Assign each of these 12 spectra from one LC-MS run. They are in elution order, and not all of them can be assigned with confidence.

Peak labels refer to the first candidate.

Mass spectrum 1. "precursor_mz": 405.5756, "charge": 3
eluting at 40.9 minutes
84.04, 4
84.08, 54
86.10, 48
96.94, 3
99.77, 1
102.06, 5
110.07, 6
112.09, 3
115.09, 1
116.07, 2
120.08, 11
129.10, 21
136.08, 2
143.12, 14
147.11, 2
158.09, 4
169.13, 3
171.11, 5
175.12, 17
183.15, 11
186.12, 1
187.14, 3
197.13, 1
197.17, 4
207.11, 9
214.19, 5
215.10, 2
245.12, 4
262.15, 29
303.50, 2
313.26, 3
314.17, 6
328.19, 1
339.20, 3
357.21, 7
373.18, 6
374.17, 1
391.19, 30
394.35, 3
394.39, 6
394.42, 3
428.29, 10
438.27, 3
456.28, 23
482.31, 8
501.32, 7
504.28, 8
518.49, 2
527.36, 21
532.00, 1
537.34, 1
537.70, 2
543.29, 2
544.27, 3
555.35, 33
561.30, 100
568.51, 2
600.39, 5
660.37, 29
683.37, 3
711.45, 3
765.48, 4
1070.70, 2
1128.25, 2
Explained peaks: 175.12: y1; 262.15: y2; 391.19: y3; 504.28: y4; 561.30: y5; 660.37: y6; 357.21: b3; 456.28: b4; 555.35: b5; 711.45: b7; 158.09: y1-NH3; 245.12: y2-NH3; 373.18: y3-H2O; 374.17: y3-NH3; 543.29: y5-H2O; 544.27: y5-NH3; 339.20: b3-H2O; 438.27: b4-H2O; 537.34: b5-H2O; 214.19: a2; 428.29: a4; 527.36: a5; 143.12: int GL-CO; 171.11: int GL; 215.10: int DV; 314.17: int DVV; 328.19: int IDV; 84.04: imm. E-H2O; 84.08: imm. K-NH3; 86.10: imm. L/I; 102.06: imm. E; 112.09: imm. R-NH3
ID: KIDVVVGLESR [high, 99%]
Protein: Adenine phosphoribosyltransferase (G4VQJ4) | Organism: Schistosoma mansoni | Precursor neutral mass: 1213.705 Da

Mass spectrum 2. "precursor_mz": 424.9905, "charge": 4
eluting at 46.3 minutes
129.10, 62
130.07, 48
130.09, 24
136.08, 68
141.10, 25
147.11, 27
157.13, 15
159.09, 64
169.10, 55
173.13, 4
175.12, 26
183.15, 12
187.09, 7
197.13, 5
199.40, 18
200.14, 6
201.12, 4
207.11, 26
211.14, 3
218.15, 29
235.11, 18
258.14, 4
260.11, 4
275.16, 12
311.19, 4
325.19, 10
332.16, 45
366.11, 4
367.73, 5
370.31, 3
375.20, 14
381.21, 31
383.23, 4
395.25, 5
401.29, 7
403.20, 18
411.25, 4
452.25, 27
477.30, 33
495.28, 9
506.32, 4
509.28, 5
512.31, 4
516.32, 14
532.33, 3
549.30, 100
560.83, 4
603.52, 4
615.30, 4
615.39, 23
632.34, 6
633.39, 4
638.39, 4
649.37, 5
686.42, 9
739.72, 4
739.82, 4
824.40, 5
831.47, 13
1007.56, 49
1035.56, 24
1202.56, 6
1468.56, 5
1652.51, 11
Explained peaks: 147.11: y1; 218.15: y2; 381.21: y3; 452.25: y4; 549.30: y5; 275.16: y5(2+); 512.31: b4; 649.37: b5; 325.19: b5(2+); 1035.56: b8; 129.10: y1-H2O; 130.09: y1-NH3; 200.14: y2-H2O; 201.12: y2-NH3; 495.28: b4-NH3; 632.34: b5-NH3; 831.47: b7-H2O; 509.28: b8-H2O(2+); 1007.56: a8; 141.10: int PA-CO; 169.10: int PA; 183.15: int LP-CO; 207.11: int AY-CO; 211.14: int LP; 235.11: int AY; 332.16: int PAY; 403.20: int PAYA; 136.08: imm. Y; 159.09: imm. W
ID: RRQAHLSWLPAYAK [high, 99%]
Protein: DUF3421 domain-containing protein (G4V6M3) | Organism: Schistosoma mansoni | Precursor neutral mass: 1695.933 Da

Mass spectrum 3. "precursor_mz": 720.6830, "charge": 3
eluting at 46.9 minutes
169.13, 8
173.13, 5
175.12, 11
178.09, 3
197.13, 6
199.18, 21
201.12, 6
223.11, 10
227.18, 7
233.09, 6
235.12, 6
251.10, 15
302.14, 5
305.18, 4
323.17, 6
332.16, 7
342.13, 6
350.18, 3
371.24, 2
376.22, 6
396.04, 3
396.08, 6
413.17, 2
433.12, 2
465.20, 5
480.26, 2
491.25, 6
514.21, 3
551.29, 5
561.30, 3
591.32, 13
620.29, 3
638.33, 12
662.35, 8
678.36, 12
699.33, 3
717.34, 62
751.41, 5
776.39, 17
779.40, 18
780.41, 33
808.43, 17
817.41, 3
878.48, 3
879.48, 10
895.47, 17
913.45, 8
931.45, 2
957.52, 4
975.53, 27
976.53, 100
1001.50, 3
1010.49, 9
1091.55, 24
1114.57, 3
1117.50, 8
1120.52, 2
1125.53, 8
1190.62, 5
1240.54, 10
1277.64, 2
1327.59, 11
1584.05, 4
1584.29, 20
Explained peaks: 305.18: y3; 376.22: y4; 491.25: y5; 620.29: y6; 717.34: y7; 227.18: b2; 1117.50: b9; 302.14: y6-NH3(2+); 699.33: y7-H2O; 199.18: a2; 342.13: int PED; 413.17: int PEDA; 514.21: int PEDAT
ID: LLEDEKMEEINVPEDATGK [fairly high, 90%]
Precursor neutral mass: 2159.027 Da

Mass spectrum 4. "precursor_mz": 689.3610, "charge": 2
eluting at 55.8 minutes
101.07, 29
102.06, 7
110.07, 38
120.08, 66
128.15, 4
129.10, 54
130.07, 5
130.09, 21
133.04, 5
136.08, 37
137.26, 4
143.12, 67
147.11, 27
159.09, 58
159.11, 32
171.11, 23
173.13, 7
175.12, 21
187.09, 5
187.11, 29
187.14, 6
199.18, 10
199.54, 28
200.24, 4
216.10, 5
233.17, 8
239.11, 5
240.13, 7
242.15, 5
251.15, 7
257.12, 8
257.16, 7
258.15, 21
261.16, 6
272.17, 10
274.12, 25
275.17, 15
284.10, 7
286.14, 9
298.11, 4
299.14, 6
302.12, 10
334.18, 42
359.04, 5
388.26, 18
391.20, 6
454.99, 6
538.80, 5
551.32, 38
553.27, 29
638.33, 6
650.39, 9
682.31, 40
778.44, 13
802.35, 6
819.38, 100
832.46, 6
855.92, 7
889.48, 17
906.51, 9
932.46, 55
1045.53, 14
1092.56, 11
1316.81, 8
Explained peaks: 147.11: y1; 275.17: y2; 388.26: y3; 551.32: y4; 650.39: y5; 778.44: y6; 906.51: y7; 171.11: b2; 286.14: b3; 129.10: y1-H2O; 130.09: y1-NH3; 257.16: y2-H2O; 889.48: y7-NH3; 143.12: a2; 258.15: a3; 391.20: int QVY; 101.07: imm. Q; 136.08: imm. Y; 159.09: imm. W
ID: GIDWQQVYLQK [high, 99%]
Protein: Protein-serine/threonine kinase (A0A3Q0KV99) | Organism: Schistosoma mansoni | Precursor neutral mass: 1376.707 Da

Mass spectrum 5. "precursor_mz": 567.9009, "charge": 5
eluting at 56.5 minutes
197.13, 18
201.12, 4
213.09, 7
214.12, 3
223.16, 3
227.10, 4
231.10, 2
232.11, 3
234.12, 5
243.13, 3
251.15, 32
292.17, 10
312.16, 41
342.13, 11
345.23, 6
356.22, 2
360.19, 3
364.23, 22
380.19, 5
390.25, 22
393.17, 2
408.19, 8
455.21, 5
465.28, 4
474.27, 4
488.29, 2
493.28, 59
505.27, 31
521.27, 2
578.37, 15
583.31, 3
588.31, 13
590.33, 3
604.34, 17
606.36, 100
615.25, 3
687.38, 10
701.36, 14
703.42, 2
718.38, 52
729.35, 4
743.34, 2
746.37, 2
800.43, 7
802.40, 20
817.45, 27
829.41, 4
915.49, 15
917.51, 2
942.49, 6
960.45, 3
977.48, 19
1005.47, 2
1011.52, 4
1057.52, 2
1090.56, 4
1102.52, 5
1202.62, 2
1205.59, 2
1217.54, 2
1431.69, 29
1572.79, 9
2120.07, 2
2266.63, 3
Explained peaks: 390.25: y3; 505.27: y4; 604.34: y5; 718.38: y6; 817.45: y7; 977.48: y8; 1090.56: y9; 1205.59: y10; 1431.69: y12; 251.15: b2; 364.23: b3; 493.28: b4; 606.36: b5; 703.42: b6; 917.51: b8; 701.36: y6-NH3; 800.43: y7-NH3; 960.45: y8-NH3; 223.16: a2; 465.28: a4; 578.37: a5; 197.13: int PV; 213.09: int DP; 214.12: int VN; 227.10: int PE; 243.13: int LE; 292.17: int YK; 312.16: int PVD; 342.13: int PED; 356.22: int LEI; 360.19: int PVY; 380.19: int HLE; 455.21: int PEDL; 488.29: int PVYK; 615.25: int PEDLC(+57.02)
ID: LHLEIPVDPVYKPEDLC(+57.02)VNVDSKR [high, 99%]
Protein: Major egg antigen (A0A5K4F2D7) | Organism: Schistosoma mansoni | Precursor neutral mass: 2834.468 Da

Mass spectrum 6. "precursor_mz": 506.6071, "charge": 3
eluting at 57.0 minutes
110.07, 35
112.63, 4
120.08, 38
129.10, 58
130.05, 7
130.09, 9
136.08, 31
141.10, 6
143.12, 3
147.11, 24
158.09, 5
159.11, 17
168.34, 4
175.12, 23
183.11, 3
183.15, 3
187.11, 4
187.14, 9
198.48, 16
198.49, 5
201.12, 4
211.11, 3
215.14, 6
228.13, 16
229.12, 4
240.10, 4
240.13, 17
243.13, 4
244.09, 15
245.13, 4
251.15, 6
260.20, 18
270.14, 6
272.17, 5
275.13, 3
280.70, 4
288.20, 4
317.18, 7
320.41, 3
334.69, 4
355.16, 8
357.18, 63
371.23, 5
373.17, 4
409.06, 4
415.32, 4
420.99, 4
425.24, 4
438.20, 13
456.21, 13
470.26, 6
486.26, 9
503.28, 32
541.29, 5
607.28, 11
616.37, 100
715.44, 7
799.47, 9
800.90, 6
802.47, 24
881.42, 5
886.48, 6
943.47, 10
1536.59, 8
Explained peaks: 147.11: y1; 260.20: y2; 503.28: y4; 616.37: y5; 715.44: y6; 802.47: y7; 373.17: b3; 129.10: y1-H2O; 130.09: y1-NH3; 371.23: y3-H2O; 486.26: y4-NH3; 240.13: b2-H2O; 355.16: b3-H2O; 456.21: b4-H2O; 357.18: int LNE; 470.26: int LNEI
ID: EKDTLESVLNEIK [high, 99%]
Precursor neutral mass: 1516.799 Da

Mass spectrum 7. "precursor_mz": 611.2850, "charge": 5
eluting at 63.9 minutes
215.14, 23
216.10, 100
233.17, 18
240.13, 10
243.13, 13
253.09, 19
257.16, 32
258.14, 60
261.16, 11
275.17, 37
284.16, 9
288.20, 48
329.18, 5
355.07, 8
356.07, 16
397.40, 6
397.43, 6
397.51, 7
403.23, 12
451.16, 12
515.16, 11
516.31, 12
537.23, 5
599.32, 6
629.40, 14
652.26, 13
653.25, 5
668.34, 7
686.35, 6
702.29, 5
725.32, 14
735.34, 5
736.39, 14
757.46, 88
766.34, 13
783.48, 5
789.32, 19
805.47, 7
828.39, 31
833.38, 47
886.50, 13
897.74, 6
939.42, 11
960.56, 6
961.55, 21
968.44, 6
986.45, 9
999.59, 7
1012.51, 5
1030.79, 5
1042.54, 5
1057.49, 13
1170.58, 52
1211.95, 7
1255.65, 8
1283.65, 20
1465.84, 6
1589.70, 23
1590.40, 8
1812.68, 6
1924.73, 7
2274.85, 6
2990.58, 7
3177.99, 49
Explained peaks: 275.17: y2; 537.23: y4; 652.26: y5; 789.32: y6; 216.10: b2; 329.18: b3; 257.16: y2-H2O; 258.14: y2-NH3; 725.32: y6-CH4SO; 515.16: int HDM(+15.99)D
ID: SQLEAERDNLASALHDAEEALHDM(+15.99)DQK [low, 60%]; alternatively another sequence or form [low, 40%]
Precursor neutral mass: 3051.389 Da

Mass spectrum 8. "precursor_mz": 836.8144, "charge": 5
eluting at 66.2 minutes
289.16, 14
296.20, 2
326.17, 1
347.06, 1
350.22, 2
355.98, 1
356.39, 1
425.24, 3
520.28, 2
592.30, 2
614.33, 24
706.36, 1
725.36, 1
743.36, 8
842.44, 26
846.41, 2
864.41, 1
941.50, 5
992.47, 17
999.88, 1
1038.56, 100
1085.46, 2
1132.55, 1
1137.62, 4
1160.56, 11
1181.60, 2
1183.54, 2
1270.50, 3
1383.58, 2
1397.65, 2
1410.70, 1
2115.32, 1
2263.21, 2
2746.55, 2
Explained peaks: 614.33: y5; 743.36: y6; 842.44: y7; 941.50: y8; 1038.56: y9; 1137.62: y10; 592.30: b5; 992.47: b8; 1160.56: b10; 1410.70: b12; 725.36: y6-H2O; 296.20: int VPV; 326.17: int VEP; 350.22: int LHV; 425.24: int PVVE
ID: YLTDVERDPAHLLYNTHYM(+15.99)LTDDLHVPVVEPIDNR [fairly high, 90%]
Protein: Hexokinase (Q26609) | Organism: Schistosoma mansoni | Precursor neutral mass: 4179.036 Da

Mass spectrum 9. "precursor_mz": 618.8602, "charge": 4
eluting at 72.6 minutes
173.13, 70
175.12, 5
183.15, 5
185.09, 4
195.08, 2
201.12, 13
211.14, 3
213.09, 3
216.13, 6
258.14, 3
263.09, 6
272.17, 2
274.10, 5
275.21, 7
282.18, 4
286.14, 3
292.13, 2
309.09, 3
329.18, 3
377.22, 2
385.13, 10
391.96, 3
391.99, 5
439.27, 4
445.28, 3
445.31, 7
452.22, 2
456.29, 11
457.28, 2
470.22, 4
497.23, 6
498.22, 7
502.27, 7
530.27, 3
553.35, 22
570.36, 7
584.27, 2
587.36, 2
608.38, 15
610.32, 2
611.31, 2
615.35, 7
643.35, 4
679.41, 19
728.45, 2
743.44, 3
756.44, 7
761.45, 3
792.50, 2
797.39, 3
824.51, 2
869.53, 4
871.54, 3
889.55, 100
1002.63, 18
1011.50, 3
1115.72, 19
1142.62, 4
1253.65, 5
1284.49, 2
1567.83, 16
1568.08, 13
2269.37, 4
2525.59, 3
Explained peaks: 275.21: y2; 445.31: y4; 608.38: y5; 679.41: y6; 792.50: y7; 889.55: y8; 445.28: y8(2+); 1002.63: y9; 1115.72: y10; 201.12: b2; 329.18: b3; 584.27: b6-H2O; 173.13: a2; 183.15: int IP-CO; 211.14: int IP; 216.13: int SK; 274.10: int TDG; 282.18: int PLA; 286.14: int DGL; 292.13: int AYG; 502.27: int PLAYG; 615.35: int PLAYGI
ID: SIQTDGLLWGASKLIPLAYGIKK [fairly high, 90%]
Protein: Elongation factor 1-beta, putative (A0A3Q0KDY8) | Organism: Schistosoma mansoni | Precursor neutral mass: 2471.412 Da

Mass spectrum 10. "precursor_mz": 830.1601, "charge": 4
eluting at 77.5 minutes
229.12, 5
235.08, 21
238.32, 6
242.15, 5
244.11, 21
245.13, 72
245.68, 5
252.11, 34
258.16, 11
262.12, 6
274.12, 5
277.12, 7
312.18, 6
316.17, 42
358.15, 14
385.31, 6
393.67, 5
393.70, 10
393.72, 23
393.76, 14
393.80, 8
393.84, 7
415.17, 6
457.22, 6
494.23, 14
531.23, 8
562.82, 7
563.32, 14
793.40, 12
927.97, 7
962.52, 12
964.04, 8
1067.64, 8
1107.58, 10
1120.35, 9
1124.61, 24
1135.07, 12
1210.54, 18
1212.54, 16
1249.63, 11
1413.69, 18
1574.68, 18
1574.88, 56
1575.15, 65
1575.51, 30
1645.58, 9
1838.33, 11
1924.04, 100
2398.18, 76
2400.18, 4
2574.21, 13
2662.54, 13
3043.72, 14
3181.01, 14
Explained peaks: 1124.61: y9; 562.82: y9(2+); 793.40: y13(2+); 1924.04: y16; 962.52: y16(2+); 1249.63: y21(2+); 245.13: b2; 316.17: b3; 1107.58: y9-NH3; 358.15: int NGW; 457.22: int NGWV
ID: IMAFNGWVMNDDPLKNFAEPSSFVYLRR [low, 60%]; alternatively another sequence or form [low, 40%]
Precursor neutral mass: 3316.611 Da

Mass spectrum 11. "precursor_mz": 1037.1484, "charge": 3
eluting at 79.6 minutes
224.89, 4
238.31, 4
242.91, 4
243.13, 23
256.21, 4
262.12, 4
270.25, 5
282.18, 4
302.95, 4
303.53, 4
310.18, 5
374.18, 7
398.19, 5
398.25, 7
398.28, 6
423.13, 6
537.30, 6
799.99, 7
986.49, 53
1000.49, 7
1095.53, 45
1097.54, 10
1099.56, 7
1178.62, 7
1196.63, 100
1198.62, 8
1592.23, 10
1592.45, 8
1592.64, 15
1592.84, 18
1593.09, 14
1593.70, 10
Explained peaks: 310.18: y2; 537.30: y5; 986.49: y10; 1196.63: y12; 243.13: b2; 374.18: b3; 1178.62: y12-H2O; 262.12: int FN; 282.18: int APL; 423.13: int FC(+57.02)D
ID: LEMINQDDLFC(+57.02)DFNSAPLGTGSFGAVYK [fairly high, 90%]
Precursor neutral mass: 3108.423 Da

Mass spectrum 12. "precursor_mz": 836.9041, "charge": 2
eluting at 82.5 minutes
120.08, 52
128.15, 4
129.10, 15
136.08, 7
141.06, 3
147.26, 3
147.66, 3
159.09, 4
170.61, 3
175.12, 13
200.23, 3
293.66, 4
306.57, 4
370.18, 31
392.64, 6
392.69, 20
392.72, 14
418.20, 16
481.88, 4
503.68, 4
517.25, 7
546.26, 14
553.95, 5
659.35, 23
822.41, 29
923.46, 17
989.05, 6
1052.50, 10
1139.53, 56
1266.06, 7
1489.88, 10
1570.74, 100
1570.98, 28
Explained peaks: 175.12: y1; 418.20: y4; 546.26: y5; 659.35: y6; 822.41: y7; 923.46: y8; 1052.50: y9; 1139.53: y10; 120.08: imm. F; 136.08: imm. Y
ID: C(+57.02)LLFSETYIQAGDR [high, 99%]
Protein: LLGL domain-containing protein (A0A5K4FD99) | Organism: Schistosoma mansoni | Precursor neutral mass: 1671.794 Da

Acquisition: The origin of the sample is Schistosoma mansoni. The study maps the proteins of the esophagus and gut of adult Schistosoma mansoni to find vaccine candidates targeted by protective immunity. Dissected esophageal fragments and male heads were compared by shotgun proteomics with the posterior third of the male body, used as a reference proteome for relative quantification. Cleaved with trypsin.